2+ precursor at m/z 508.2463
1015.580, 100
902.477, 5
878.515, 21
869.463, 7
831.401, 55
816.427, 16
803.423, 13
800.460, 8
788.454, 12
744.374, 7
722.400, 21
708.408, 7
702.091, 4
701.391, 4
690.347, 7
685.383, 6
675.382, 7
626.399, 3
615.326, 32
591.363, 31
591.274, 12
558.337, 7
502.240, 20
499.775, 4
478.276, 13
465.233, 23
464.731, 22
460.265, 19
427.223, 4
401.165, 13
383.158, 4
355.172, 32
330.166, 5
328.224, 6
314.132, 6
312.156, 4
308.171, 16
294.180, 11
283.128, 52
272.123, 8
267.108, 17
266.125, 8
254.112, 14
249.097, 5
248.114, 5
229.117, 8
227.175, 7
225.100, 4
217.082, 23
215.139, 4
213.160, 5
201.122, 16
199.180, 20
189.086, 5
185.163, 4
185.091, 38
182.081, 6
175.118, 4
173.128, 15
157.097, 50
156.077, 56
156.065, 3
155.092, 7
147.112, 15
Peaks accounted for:
mz,ion
156.077,y1
831.401,y7
157.097,a2
185.091,b2
615.326,y5
355.172,y3
465.233,y8(2+) isotope
464.731,y8(2+)
502.240,y4
267.108,y2-17
308.171,y5(2+)
254.112,b3-18
401.165,b4
266.125,y2-18
272.123,b3
744.374,y6
314.132,internal-PSE
330.166,internal-SEL
312.156,internal-SEL-18
383.158,b4-18
Top hit: SPSELFAQH
Certainty: 0.99
Other candidates: none
Modified residues: none
Elemental formula: C45H66N12O15
Theoretical neutral mass: 1014.4771 Da
Mass error: +1.0 ppm
Bond coverage: 7 of 8
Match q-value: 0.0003
Protein's organism: Homo sapiens
Precursor neutral mass: 1014.478 Da
Cleavage: one end was not made by the enzyme
Order not shown by the fragments: A7-Q8

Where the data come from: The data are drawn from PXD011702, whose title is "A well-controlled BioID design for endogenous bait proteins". Species: Homo sapiens. Experimental condition: strain: HCT116; material: cells; treatment: doxorubicin and biotin; dose: doxorubicin 1 µM; biotin 50 µM; time: 24 h; medium: McCoy's 5A with dialyzed FBS; extract: streptavidin enrichment of biotinylated proteins. Digest: trypsin. MS instrument: Q Exactive. Fragment peaks have been charge-reduced to 1+ wherever their charge could be determined.